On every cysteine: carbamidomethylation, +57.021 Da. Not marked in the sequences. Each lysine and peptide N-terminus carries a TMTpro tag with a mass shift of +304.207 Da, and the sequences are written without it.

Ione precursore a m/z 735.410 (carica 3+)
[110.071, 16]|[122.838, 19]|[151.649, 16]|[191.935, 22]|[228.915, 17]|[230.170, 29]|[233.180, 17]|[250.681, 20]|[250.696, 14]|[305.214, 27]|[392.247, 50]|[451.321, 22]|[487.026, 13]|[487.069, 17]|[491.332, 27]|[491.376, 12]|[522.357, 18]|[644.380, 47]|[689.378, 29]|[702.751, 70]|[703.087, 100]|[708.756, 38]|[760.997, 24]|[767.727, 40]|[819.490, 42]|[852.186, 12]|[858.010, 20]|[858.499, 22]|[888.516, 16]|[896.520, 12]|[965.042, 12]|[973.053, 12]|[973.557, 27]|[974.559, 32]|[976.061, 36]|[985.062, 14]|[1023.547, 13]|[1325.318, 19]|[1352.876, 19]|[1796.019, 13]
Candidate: SPAEPKS[Phospho]PAEAK - 99%
Mods: phosphorylation on S7 | Chemical formula: C76[13C]21H162N17[15N]6O31P | Theoretical neutral mass: 2203.2071 Da | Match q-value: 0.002 | Source protein: Neurofilament heavy polypeptide (Nefh, P19246) | Protein's organism: Mus musculus | Order taken from the database: P2-E4, P5-S7, P8-E10
Annotated peaks:
m/z 451.321: y1
m/z 522.357: y2
m/z 819.490: y5
m/z 392.247: b1
m/z 689.378: b4
m/z 888.516: y6-H3PO4
m/z 858.010: y11-H3PO4^2
m/z 644.380: b7-H3PO4^2
m/z 702.751: parent-H3PO4^3
m/z 305.214: whole tag
m/z 703.087: parent-H3PO4^3 iso1

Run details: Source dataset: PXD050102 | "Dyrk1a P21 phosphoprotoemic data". Sample from Mus musculus. The sample: material: whole brain; time: postnatal day 21; extract: phosphopeptide immunoaffinity enrichment. The protein sample was treated with trypsin for digestion. Instrument: Orbitrap Fusion (fragmentation by HCD).